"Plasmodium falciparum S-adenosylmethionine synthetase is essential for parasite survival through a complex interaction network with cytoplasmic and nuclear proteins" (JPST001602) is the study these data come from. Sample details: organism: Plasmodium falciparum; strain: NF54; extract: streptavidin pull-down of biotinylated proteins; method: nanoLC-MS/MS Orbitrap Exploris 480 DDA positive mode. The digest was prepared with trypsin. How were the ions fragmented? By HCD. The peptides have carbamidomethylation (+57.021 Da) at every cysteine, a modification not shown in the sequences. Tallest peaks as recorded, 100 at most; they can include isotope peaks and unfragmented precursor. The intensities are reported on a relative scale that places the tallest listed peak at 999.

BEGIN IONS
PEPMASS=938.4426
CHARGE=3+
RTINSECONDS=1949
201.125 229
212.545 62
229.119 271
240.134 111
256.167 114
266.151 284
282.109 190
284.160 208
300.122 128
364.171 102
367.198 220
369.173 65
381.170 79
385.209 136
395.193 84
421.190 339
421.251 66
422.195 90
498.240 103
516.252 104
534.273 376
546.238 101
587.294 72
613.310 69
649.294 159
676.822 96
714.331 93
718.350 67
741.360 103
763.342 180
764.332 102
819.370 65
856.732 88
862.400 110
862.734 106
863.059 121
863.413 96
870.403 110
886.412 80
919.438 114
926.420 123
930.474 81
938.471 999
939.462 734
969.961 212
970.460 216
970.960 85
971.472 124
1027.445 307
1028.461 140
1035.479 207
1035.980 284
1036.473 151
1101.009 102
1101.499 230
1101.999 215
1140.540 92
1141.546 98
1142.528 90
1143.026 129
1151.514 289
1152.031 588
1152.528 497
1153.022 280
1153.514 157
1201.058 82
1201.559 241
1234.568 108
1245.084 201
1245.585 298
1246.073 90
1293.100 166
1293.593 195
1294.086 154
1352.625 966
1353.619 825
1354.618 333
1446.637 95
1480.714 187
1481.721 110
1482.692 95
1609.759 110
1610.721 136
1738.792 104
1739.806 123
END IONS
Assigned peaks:
364.17	y(3) +GCK
421.19	y(4) +G
534.27	y(5) +I
649.29	y(6) +D
763.34	y(7) +N
926.42	y(8) +Y
1027.45	y(9) +T
1140.54	y(10) +I
1352.63	y(12) +PD
676.82	y(12)^2
1480.71	y(13) +K
1609.76	y(14) +E
1738.79	y(15) +E
919.44	y(16)^2 +V
969.96	y(17)^2 +T
1035.48	y(18)^2 +M
1101.01	y(19)^2 +M
1151.51	y(20)^2 +T
1201.06	y(21)^2 +V
1293.10	y(23)^2 +PS
862.40	y(23)^3
229.12	b(2) +ID
613.31	b(6)
1142.53	y(20)-H2O^2
395.19	b(4)-H2O
1245.08	b(23)-H2O^2
201.13	a(2)
266.15	internal PSV-H2O
282.11	internal DPS-H2O
284.16	internal PSV
300.12	internal DPS
385.21	internal PSVT
516.25	internal PSVTM
422.20	y(4) M+1
862.73	y(23)^3 M+1
970.46	y(17)^2 M+1
970.96	y(17)^2 M+2
1035.98	y(18)^2 M+1
1036.47	y(18)^2 M+2
1141.55	y(10) M+1
1143.03	y(20)-H2O^2 M+1
1245.59	b(23)-H2O^2 M+1
1293.59	y(23)^2 M+1
1294.09	y(23)^2 M+2
1353.62	y(12) M+1
1354.62	y(12) M+2
1481.72	y(13) M+1
1739.81	y(15) M+1
Leading candidate: IDPSVTMMTVEEKPDITYNDIGGCK (confident, 99%)
Molecular formula: C119H193N29O43S3
Monoisotopic mass: 2812.2969 Da
Mass error: +3.2 ppm
Share of listed intensity explained: 59%
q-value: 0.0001
Observed mass: 2812.306 Da
Order taken from the database: I1-D2, P3-S4, P14-D15, G23-K25